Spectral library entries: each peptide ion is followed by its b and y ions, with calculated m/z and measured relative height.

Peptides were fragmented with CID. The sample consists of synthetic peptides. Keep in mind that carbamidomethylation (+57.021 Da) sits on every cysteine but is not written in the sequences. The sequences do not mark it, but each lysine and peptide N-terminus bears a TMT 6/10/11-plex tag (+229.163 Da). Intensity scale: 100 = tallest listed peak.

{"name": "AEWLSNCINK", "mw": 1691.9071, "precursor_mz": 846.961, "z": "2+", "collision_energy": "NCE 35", "mz": [301.207, 376.276, 430.250, 490.319, 603.403, 616.329, 729.413, 763.433, 816.445, 877.476, 930.488, 964.508, 1077.592, 1090.519, 1203.603, 1263.672, 1317.646, 1392.714], "relInt": [13, 18, 62, 31, 18, 62, 62, 26, 33, 28, 15, 100, 49, 18, 15, 44, 21, 21], "ion": ["b1", "y1", "b2", "y2", "y3", "b3", "b4", "y4", "b5", "y5", "b6", "y6", "y7", "b7", "b8", "y8", "b9", "y9"]}

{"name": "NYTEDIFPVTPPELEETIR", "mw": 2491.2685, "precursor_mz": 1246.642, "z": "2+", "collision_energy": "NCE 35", "mz": [389.251, 507.276, 518.293, 608.324, 737.367, 760.420, 852.394, 889.463, 965.478, 986.515, 1083.568, 1112.546, 1184.616, 1209.599, 1283.684, 1308.667, 1380.737, 1409.715, 1527.805, 1640.889, 1732.863, 1755.916, 1884.959, 1986.007], "relInt": [1, 5, 5, 5, 11, 8, 95, 2, 55, 6, 87, 85, 24, 5, 3, 15, 100, 22, 36, 30, 1, 7, 2, 3], "ion": ["y3", "b2", "y4", "b3", "b4", "y6", "b5", "y7", "b6", "y8", "y9", "b7", "y10", "b8", "y11", "b9", "y12", "b10", "y13", "y14", "b13", "y15", "y16", "y17"]}

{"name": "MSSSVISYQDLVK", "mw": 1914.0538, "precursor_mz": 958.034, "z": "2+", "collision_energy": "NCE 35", "mz": [361.211, 376.276, 448.243, 475.344, 535.275, 588.428, 622.307, 703.455, 721.375, 831.514, 834.459, 921.491, 994.577, 1081.609, 1084.555, 1194.693, 1212.613, 1293.762, 1327.640, 1380.794, 1440.724, 1467.826, 1539.793, 1554.858], "relInt": [12, 61, 9, 20, 14, 100, 41, 42, 75, 24, 85, 32, 28, 92, 9, 66, 18, 15, 100, 15, 27, 12, 48, 28], "ion": ["b1", "y1", "b2", "y2", "b3", "y3", "b4", "y4", "b5", "y5", "b6", "b7", "y6", "y7", "b8", "y8", "b9", "y9", "b10", "y10", "b11", "y11", "b12", "y12"]}

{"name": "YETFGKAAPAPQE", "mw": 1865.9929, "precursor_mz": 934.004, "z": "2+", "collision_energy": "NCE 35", "mz": [373.172, 393.234, 444.209, 520.801, 522.276, 541.262, 592.839, 612.299, 622.845, 623.324, 628.358, 663.877, 673.369, 683.336, 712.403, 747.922, 770.392, 796.448, 827.414, 860.477, 1040.594, 1097.615, 1184.672, 1244.684, 1255.709, 1326.746, 1345.731, 1474.774, 1494.836], "relInt": [30, 4, 2, 7, 11, 14, 13, 7, 1, 6, 21, 58, 5, 3, 7, 100, 9, 4, 5, 63, 2, 6, 11, 4, 18, 49, 9, 3, 18], "ion": ["y3", "b1", "y4", "y8++", "b2", "y5", "b6++", "y6", "y10++", "b3", "b7++", "b8++", "y11++", "y7", "b9++", "b10++", "b4", "b11++", "b5", "b12++", "y8", "y9", "b6", "y10", "b7", "b8", "y11", "y12", "b10"]}

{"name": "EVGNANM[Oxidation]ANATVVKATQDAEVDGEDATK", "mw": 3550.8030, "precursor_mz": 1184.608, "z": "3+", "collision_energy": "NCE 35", "mz": [376.276, 458.281, 548.361, 629.346, 663.387, 700.383, 814.426, 849.452, 937.514, 964.478, 973.032, 1018.531, 1032.498, 1063.547, 1068.065, 1087.586, 1145.099, 1168.123, 1192.589, 1245.139, 1260.663, 1263.627, 1294.673, 1296.182, 1352.187, 1378.654, 1417.694, 1426.721, 1445.219, 1462.240, 1502.732, 1506.712, 1516.763, 1547.772, 1588.775, 1607.760, 1678.797], "relInt": [5, 5, 37, 5, 5, 5, 5, 79, 11, 16, 11, 16, 5, 16, 11, 5, 47, 5, 5, 26, 5, 58, 21, 11, 100, 11, 5, 11, 5, 5, 53, 5, 11, 16, 5, 11, 11], "ion": ["y1", "b2", "y3", "b4", "y4", "b5", "b6", "y6", "b14++", "y7", "b15++", "y15++", "b8", "y8", "y16++", "b17++", "b18++", "y18++", "y9", "b20++", "y20++", "y10", "b21++", "y21++", "b22++", "y11", "b12", "y23++", "b24++", "y24++", "b25++", "y12", "b13", "y26++", "b27++", "y13", "y14"]}

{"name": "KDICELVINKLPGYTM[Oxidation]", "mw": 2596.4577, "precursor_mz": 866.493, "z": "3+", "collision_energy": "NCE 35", "mz": [351.731, 552.810, 584.238, 584.815, 609.352, 658.886, 697.323, 702.455, 715.428, 772.450, 811.955, 951.078, 1007.621, 1054.580, 1084.658, 1104.612, 1166.189, 1168.623, 1216.713, 1217.696, 1281.707, 1316.765, 1380.776, 1429.849], "relInt": [2, 7, 22, 5, 13, 13, 7, 1, 8, 4, 10, 35, 100, 2, 3, 2, 5, 5, 3, 2, 3, 2, 1, 1], "ion": ["b2++", "b5++", "y5", "y8++", "b6++", "b7++", "y6", "b2", "b8++", "b9++", "y12++", "b10++", "b11++", "y7", "b13++", "b5", "b14++", "y8", "b15++", "b6", "y9", "b7", "y10", "b8"]}

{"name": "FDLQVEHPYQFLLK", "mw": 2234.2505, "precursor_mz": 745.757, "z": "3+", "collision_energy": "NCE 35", "mz": [375.260, 376.276, 377.239, 489.360, 492.266, 549.793, 569.347, 598.319, 602.444, 605.350, 637.877, 679.851, 702.398, 733.408, 749.512, 817.414, 832.477, 872.503, 873.956, 877.571, 930.017, 930.498, 961.519, 1040.634, 1098.578, 1137.687, 1274.746], "relInt": [5, 33, 9, 33, 14, 42, 14, 9, 26, 5, 9, 26, 100, 19, 7, 26, 14, 16, 26, 16, 9, 16, 49, 28, 44, 44, 2], "ion": ["y4++", "y1", "b1", "y2", "b2", "b7++", "y7++", "b8++", "y3", "b3", "y8++", "b9++", "y9++", "b4", "y4", "b11++", "b5", "y12++", "b12++", "y5", "y13++", "b13++", "b6", "y6", "b7", "y7", "y8"]}

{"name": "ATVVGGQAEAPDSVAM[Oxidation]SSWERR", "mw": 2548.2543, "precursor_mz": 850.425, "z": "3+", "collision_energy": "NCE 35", "mz": [501.323, 600.392, 612.793, 754.352, 818.873, 913.530, 975.442, 1024.976, 1042.573, 1113.610, 1125.034, 1188.079, 1325.690], "relInt": [17, 33, 100, 83, 100, 17, 33, 17, 67, 33, 33, 33, 83], "ion": ["b3", "b4", "y10++", "y13++", "y14++", "b8", "y18++", "y19++", "b9", "b10", "y21++", "b21++", "b12"]}

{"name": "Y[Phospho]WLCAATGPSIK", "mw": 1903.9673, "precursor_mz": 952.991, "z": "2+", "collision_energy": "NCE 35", "mz": [376.276, 473.200, 489.360, 576.392, 659.279, 673.445, 730.466, 772.363, 831.514, 902.551, 932.394, 973.588, 1003.431, 1074.468, 1133.619, 1175.516, 1232.537, 1246.703, 1329.590, 1416.622, 1432.782, 1529.706], "relInt": [60, 33, 19, 7, 34, 63, 100, 49, 86, 60, 33, 38, 55, 71, 55, 7, 16, 25, 2, 1, 26, 5], "ion": ["y1", "b1", "y2", "y3", "b2", "y4", "y5", "b3", "y6", "y7", "b4", "y8", "b5", "b6", "y9", "b7", "b8", "y10", "b9", "b10", "y11", "b11"]}

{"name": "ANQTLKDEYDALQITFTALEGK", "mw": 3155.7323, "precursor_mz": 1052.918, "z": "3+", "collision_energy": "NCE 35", "mz": [376.276, 415.250, 433.297, 543.309, 557.853, 562.340, 604.858, 615.366, 644.357, 675.424, 679.888, 725.429, 746.461, 757.441, 761.419, 818.933, 847.509, 854.451, 910.993, 964.514, 975.023, 994.577, 1022.028, 1031.565, 1082.089, 1095.625, 1114.698, 1155.623, 1200.657, 1206.147, 1208.709, 1229.725, 1241.665, 1257.199, 1298.207, 1307.723, 1336.767, 1358.768, 1362.729, 1391.239, 1428.773, 1449.851, 1520.889, 1521.831, 1635.916, 1636.858, 1707.895, 1798.979, 1820.979, 1928.021, 1949.038], "relInt": [7, 2, 27, 4, 2, 20, 2, 34, 3, 26, 10, 1, 24, 4, 6, 100, 27, 32, 47, 3, 78, 22, 15, 56, 23, 37, 2, 12, 2, 17, 18, 5, 25, 1, 30, 4, 12, 2, 45, 10, 3, 5, 14, 19, 2, 4, 1, 2, 3, 2, 4], "ion": ["y1", "b2", "y2", "b3", "b6++", "y3", "y9++", "b7++", "b4", "y4", "b8++", "y11++", "y5", "b5", "b9++", "b10++", "y6", "b11++", "b12++", "y15++", "b13++", "y7", "y16++", "b14++", "b15++", "y8", "b6", "b16++", "y17++", "b17++", "y9", "b7", "b18++", "y18++", "b19++", "y19++", "y10", "b8", "b20++", "b21++", "y21++", "y11", "y12", "b9", "y13", "b10", "b11", "y14", "b12", "y15", "b13"]}

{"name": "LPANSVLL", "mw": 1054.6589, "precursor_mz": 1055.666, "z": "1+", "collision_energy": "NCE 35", "mz": [343.254, 440.307, 511.344, 625.387, 712.419, 713.419, 811.488, 924.572], "relInt": [15, 2, 7, 15, 39, 40, 90, 100], "ion": ["b1", "b2", "b3", "b4", "b5", "y7", "b6", "b7"]}

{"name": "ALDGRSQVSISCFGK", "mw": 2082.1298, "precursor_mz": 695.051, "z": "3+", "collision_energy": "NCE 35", "mz": [301.207, 370.702, 371.724, 376.276, 414.291, 415.240, 433.297, 479.269, 528.804, 529.318, 563.810, 572.320, 580.366, 586.340, 627.839, 628.862, 672.378, 740.396, 742.441, 752.393, 777.917, 825.927, 827.428, 829.473, 835.430, 854.438, 891.972, 940.512, 957.531, 1027.544, 1126.613], "relInt": [3, 1, 3, 4, 4, 2, 11, 4, 3, 51, 2, 4, 9, 2, 2, 9, 6, 6, 2, 5, 100, 2, 14, 2, 4, 4, 7, 4, 2, 4, 1], "ion": ["b1", "y4++", "b5++", "y1", "b2", "b6++", "y2", "b7++", "b8++", "b3", "y8++", "b9++", "y3", "b4", "y9++", "b10++", "b11++", "y4", "b5", "b12++", "y12++", "b13++", "y5", "b6", "y13++", "b14++", "y14++", "y6", "b7", "y7", "y8"]}

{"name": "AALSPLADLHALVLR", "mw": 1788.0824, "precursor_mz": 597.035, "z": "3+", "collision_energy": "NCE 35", "mz": [175.119, 288.203, 301.207, 354.729, 372.244, 387.271, 411.271, 468.785, 485.328, 500.355, 504.303, 560.846, 571.393, 572.361, 609.856, 645.374, 652.888, 701.916, 708.452, 709.430, 744.948, 751.451, 782.497, 807.993, 821.536, 853.534, 936.562, 968.561, 1007.600, 1081.646, 1120.684, 1217.736], "relInt": [2, 6, 2, 43, 5, 12, 32, 8, 16, 45, 15, 2, 100, 81, 33, 47, 3, 26, 78, 28, 3, 15, 16, 6, 12, 9, 16, 55, 13, 31, 2, 2], "ion": ["y1", "y2", "b1", "y6++", "b2", "y3", "y7++", "y8++", "b3", "y4", "y9++", "y10++", "y5", "b4", "b10++", "b11++", "y12++", "b12++", "y6", "y13++", "y14++", "b13++", "b6", "b14++", "y7", "b7", "y8", "b8", "y9", "b9", "y10", "y11"]}

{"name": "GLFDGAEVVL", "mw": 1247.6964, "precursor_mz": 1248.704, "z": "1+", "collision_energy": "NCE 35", "mz": [400.276, 547.344, 662.371, 719.393, 790.430, 919.472, 1018.541, 1117.609], "relInt": [4, 7, 74, 8, 19, 72, 99, 100], "ion": ["b2", "b3", "b4", "b5", "b6", "b7", "b8", "b9"]}